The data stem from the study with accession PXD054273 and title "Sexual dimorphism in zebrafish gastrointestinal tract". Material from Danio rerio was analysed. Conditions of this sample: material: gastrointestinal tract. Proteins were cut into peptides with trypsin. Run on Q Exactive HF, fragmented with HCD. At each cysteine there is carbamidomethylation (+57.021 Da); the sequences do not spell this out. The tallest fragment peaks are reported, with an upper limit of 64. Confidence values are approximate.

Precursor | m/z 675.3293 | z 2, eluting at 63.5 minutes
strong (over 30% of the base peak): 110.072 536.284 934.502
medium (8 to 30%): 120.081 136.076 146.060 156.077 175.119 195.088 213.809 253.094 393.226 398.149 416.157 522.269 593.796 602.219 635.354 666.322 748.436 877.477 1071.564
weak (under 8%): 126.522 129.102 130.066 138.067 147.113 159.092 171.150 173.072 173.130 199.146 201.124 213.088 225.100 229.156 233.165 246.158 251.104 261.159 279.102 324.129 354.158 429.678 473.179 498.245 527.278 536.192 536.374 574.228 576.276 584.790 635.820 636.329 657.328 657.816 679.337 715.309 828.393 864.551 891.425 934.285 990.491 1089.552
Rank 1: YDHGELLEFAR [99%]
Precursor error: +2.1 ppm
Matched intensity: 77%
Peak labels: y8 934.502, y9++ 536.284, H immonium 110.072, precursor-H2O++ 666.322, y6 748.436, y7 877.477, b3 416.157, F immonium 120.081, y1 175.119, y5 635.354, Y immonium 136.076, y10++ 593.796, b5 602.219, b3-H2O 398.149, DH internal 253.094, y4 522.269, y9 1071.564, y3 393.226, HG internal 195.088, b4 473.179, DH-CO internal 225.100, y10-H2O++ 584.790, a2 251.104, y2 246.158, b7 828.393, b2 279.102, b6 715.309, a5 574.228, HGE internal 324.129, y9-H2O++ 527.278